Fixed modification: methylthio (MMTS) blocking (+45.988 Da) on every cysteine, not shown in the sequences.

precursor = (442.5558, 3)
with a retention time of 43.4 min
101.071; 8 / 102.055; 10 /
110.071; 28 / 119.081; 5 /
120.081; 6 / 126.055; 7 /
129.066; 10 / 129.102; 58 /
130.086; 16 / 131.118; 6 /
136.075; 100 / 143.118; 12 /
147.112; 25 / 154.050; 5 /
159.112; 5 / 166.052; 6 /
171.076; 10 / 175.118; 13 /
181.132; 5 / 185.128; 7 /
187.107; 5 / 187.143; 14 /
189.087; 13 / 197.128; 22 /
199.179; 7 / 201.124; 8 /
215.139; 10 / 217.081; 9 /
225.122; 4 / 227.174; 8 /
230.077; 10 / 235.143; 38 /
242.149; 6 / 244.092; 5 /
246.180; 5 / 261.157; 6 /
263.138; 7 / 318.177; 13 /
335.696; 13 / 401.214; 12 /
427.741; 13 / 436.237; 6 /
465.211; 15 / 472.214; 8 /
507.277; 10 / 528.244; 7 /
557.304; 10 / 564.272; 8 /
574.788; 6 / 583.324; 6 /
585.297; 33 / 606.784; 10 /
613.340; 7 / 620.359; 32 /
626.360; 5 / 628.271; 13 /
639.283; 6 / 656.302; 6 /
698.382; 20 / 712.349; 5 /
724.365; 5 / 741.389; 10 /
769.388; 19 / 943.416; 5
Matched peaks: 102.055 = imm. E; 129.102 = y1-H2O; 130.086 = y1-NH3; 136.075 = imm. Y; 147.112 = y1; 185.128 = b2; 261.157 = y2; 318.177 = y3; 401.214 = y4-CH4SO; 465.211 = y4; 472.214 = internal ARDE; 557.304 = a5; 564.272 = y5-CH4SO; 574.788 = y10-CH4SO++; 585.297 = b5; 606.784 = y10++; 628.271 = y5; 698.382 = b6
Possible identities:
1. LARDELYM[Oxidation]GNK (0.99)
Mods: oxidation on M8 | Elemental formula: C56H92N16O19S | Monoisotopic mass: 1324.6445 Da | Bonds covered: 8 of 10 | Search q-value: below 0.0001 | Source protein: NAD-dependent malic enzyme, mitochondrial (MAE1, P36013) | Residues: 288-298 | Neutral mass: 1324.646 Da | Order not shown by the fragments: R3-E5

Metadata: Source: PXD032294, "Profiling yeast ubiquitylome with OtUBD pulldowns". In terms of species, the sample is from Saccharomyces cerevisiae. Recorded for this sample: material: whole cell lysate, affinity pulldown eluate; medium: YPD; time: mid-exponential phase. The protein sample was treated with trypsin for digestion. Instrument = Q Exactive.